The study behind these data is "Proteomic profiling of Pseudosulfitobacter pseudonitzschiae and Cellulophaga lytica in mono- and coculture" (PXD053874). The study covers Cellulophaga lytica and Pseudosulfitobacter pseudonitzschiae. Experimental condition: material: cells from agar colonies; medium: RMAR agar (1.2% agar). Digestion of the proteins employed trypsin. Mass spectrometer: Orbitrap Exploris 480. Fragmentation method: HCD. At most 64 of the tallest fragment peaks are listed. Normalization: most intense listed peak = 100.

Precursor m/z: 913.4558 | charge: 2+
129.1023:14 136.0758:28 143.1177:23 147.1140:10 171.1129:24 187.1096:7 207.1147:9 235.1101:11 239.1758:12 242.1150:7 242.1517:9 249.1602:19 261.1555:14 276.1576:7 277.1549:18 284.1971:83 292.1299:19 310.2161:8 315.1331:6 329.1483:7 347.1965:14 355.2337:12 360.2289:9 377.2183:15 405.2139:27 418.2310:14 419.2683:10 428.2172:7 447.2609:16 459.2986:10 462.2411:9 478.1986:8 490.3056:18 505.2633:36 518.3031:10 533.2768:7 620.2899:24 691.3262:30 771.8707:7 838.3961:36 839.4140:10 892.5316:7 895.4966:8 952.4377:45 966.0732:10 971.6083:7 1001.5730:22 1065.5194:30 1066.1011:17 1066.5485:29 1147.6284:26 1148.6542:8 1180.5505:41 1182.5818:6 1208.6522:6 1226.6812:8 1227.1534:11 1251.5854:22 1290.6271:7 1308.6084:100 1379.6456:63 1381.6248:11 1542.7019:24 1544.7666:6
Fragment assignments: 147.1140 is y1+, 276.1576 is y2+, 347.1965 is y3+, 418.2310 is y4+, 505.2633 is y5+, 620.2899 is y6+, 691.3262 is y7+, 838.3961 is y8+, 952.4377 is y9+, 1065.5194 is y10+, 1180.5505 is y11+, 1251.5854 is y12+, 1308.6084 is y13+, 1379.6456 is y14+, 1542.7019 is y15+, 171.1129 is b2+, 284.1971 is b3+, 447.2609 is b4+, 518.3031 is b5+, 129.1023 is y1-H2O+, 143.1177 is a2+, 419.2683 is a4+, 490.3056 is a5+, 207.1147 is internal YA-CO, 235.1101 is internal YA, 249.1602 is internal IY-CO, 277.1549 is internal IY, 292.1299 is internal YAG, 315.1331 is internal AGAD, 405.2139 is internal IYAG, 136.0758 is immonium Y
Top hit: GIIYAGADLNFADSAAEK
Reliability: very strong, 99%
PTMs: none
Formula: C81H124N20O28
Precursor error: +4.2 ppm
Cleavages seen: 16 of 17
Precursor neutral mass: 1824.897 Da
Order not shown by the fragments: G1-I2